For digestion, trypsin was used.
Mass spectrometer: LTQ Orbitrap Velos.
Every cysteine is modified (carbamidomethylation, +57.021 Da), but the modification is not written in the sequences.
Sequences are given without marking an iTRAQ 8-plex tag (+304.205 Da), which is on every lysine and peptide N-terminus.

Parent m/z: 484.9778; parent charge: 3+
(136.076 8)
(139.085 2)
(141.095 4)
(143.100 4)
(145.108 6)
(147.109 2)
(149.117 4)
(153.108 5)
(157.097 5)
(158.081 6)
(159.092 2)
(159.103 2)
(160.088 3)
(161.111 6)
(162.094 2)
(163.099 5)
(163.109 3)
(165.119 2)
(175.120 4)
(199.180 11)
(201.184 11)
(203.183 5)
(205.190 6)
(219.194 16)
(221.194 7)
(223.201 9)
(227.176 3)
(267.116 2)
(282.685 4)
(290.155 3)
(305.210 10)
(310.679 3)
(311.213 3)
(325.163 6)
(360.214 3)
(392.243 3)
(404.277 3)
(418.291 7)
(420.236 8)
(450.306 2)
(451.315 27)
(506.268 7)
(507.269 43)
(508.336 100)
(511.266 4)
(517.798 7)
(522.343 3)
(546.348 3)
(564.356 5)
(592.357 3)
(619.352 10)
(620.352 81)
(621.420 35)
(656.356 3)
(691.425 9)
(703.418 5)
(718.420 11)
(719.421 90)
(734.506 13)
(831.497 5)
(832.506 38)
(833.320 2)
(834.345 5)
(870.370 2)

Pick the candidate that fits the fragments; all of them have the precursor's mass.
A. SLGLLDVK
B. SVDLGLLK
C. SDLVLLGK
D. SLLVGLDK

Selected: C, SDLVLLGK. Ion matches (b and y): 2 for A, 4 for B, 10 for C and 2 for D.

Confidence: very strong
Peak annotations: {"199.180": "int(LL-CO)", "227.176": "int(LL)", "305.210": "intact tag", "311.213": "y3^2+", "392.243": "b1", "451.315": "y1", "507.269": "b2", "508.336": "y2", "522.343": "y7-H2O^2+", "592.357": "a3", "620.352": "b3", "621.420": "y3", "691.425": "a4", "719.421": "b4", "734.506": "y4", "832.506": "b5"}